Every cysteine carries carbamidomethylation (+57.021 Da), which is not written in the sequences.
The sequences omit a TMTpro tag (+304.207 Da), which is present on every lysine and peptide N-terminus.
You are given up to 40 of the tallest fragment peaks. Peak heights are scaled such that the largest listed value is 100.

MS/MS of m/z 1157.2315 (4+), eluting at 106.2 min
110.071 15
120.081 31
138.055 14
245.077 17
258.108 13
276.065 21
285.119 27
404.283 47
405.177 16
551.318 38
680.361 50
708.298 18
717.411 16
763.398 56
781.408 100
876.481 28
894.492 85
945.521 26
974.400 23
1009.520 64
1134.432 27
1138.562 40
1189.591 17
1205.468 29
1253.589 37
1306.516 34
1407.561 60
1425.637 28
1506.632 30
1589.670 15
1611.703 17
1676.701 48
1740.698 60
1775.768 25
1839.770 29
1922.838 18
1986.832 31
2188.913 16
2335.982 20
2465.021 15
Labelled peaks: immonium H 110.071, immonium F 120.081, DE internal 245.077, QE internal 258.108, CD internal 276.065, y2 285.119, b1 404.283, FQE internal 405.177, b2 551.318, b3 680.361, y5 708.298, b4-CH4SO 717.411, b4-H2O 763.398, b4 781.408, b5-H2O 876.481, b5 894.492, b6-CH4SO 945.521, y7 974.400, b6 1009.520, y8 1134.432, b7 1138.562, b8-CH4SO 1189.591, y9 1205.468, b8 1253.589, y10 1306.516, y11 1407.561, b10 1425.637, y12 1506.632, y13-CH4SO 1589.670, b12 1611.703, y14-CH4SO 1676.701, y14 1740.698, y15-CH4SO 1775.768, y15 1839.770, y16-CH4SO 1922.838, y16 1986.832, y18 2188.913, y19 2335.982, y20 2465.021
Best candidate: VM[Oxidation]ETLDEDGDGECDFQEFMAFVSM[Oxidation]VTTACHEFFEHE (prob. 0.98)
Monoisotopic mass: 4624.8962 Da
Error: +0.1 ppm
Intensity explained: 99%
Order taken from the database: G9-D10, G11-E12, C13-Q16, M19-A20, S23-M24, H30-E31, F32-E34, H35-E36

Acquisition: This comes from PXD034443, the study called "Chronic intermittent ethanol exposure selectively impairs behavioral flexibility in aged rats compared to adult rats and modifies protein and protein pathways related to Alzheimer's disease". This one is from Rattus norvegicus. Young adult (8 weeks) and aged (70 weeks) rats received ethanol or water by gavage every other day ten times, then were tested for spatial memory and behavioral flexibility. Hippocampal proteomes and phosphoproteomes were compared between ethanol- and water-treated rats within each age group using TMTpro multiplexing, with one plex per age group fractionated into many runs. Sample details: material: hippocampus; time: aged (70 weeks old at start); tmt mix: ethanol gavage and water gavage rats; fraction: 18. The digest was prepared with trypsin. Run on Q Exactive HF.